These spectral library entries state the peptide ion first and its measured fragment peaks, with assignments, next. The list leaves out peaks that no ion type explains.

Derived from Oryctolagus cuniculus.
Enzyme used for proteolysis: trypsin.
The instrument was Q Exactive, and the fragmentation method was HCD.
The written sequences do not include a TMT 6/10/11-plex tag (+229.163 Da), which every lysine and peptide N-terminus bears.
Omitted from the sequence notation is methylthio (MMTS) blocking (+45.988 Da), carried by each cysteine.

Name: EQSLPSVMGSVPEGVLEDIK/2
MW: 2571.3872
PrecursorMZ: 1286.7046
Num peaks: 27
167.081 73 int PS-H2O
185.092 130 int PS
230.170 760 cleaved tag
284.124 91 int PEG
331.216 198 a1
359.212 349 b1
376.275 550 y1
383.192 69 int VPEG
459.275 121 a2
487.270 365 b2
489.359 999 y2
546.307 299 a3
556.292 162 b3-H2O
574.303 996 b3
604.384 244 y3
659.391 469 a4
669.374 125 b4-H2O
687.387 941 b4
733.427 148 y4
846.512 199 y5
871.468 185 b6
942.542 85 a7
970.542 85 b7
1002.598 153 y7
1158.601 95 b9
1228.700 431 y9
1245.632 112 b10
Estimated confidence: very strong